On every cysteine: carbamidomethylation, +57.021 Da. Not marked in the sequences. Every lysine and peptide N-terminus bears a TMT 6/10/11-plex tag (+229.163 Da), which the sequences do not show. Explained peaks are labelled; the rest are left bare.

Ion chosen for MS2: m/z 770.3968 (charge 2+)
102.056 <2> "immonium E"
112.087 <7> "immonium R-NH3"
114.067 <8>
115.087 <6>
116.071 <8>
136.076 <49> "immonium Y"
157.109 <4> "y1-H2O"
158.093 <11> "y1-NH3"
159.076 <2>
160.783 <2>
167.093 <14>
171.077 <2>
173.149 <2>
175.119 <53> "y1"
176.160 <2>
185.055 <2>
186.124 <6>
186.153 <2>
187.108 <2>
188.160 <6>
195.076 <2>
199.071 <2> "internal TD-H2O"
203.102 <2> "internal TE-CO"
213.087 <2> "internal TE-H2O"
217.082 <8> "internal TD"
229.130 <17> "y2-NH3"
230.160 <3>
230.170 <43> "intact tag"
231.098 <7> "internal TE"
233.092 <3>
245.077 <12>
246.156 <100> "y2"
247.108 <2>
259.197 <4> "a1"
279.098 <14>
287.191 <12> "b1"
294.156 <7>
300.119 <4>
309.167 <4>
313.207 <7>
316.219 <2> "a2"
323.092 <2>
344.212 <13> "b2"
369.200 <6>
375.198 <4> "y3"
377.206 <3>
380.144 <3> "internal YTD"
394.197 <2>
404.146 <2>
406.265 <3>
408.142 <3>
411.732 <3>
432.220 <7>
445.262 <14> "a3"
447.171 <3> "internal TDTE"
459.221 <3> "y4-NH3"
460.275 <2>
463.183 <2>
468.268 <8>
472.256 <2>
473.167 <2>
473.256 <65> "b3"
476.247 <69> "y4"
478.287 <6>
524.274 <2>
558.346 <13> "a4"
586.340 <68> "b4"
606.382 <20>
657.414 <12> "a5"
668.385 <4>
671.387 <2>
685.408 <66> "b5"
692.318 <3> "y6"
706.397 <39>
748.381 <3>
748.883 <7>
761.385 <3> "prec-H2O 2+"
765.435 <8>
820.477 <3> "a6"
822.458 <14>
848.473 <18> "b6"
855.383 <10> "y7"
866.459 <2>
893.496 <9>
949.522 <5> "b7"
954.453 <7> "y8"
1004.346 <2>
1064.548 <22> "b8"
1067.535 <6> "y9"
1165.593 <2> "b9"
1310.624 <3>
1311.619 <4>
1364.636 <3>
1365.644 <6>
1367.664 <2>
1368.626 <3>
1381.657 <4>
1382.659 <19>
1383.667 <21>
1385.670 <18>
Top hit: GGELVYTDTEAR
Certainty: almost certain, 99%
Molecular formula: C63[13C]4H107N16[15N]O24; Theoretical neutral mass: 1538.7779 Da; Precursor mass error: +0.7 ppm; Share of listed intensity explained: 67%; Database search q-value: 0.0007; Protein match: Plectin (Plec, Q9QXS1); Protein positions: 3035-3046; Species: Mus musculus; Precursor neutral mass: 1538.779 Da; Stretches of unproven order: none

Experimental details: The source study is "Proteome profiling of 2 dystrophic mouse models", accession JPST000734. Species sampled: Mus musculus. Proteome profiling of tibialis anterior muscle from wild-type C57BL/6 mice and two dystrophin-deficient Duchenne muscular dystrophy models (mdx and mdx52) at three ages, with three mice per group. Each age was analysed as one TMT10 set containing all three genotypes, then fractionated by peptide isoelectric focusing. Sample conditions: strain: C57BL/6 background; material: tibialis anterior muscle; health: mixed: healthy and Duchenne muscular dystrophy models; time: 16 weeks of age; multiplexed genotypes: wild type, mdx, mdx52 (3 mice each); fraction: IEF fraction 21. Protease used: trypsin. Spectra were recorded on Q Exactive using HCD fragmentation.